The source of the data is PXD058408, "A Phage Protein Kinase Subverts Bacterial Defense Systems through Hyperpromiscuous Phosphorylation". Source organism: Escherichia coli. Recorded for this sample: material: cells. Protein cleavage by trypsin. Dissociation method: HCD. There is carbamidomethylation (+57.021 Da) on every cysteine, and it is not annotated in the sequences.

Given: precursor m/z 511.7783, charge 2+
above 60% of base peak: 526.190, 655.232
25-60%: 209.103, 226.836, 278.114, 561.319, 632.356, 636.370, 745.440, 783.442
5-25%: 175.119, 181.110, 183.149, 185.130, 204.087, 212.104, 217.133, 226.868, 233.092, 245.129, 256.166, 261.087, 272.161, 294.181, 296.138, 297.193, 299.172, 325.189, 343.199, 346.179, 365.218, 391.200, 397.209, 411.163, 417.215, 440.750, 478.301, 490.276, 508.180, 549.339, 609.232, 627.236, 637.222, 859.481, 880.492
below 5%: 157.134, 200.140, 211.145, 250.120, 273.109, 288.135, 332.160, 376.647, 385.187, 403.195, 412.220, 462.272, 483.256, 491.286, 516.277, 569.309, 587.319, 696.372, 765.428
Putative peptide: YNLAAMIAR [near certain]
Molecular formula: C45H75N13O12S; Monoisotopic mass: 1021.5379 Da; Precursor mass error: +4.1 ppm; Bond coverage: 5 of 8; Species: Escherichia coli; Precursor neutral mass: 1021.542 Da; Order not shown by the fragments: A5-A8
Peaks accounted for:
m/z 175.119: y1
m/z 250.120: a2
m/z 256.166: int. LAA
m/z 261.087: b2-NH3
m/z 278.114: b2
m/z 299.172: int. NLA
m/z 391.200: b3
m/z 561.319: y5
m/z 632.356: y6
m/z 745.440: y7
m/z 859.481: y8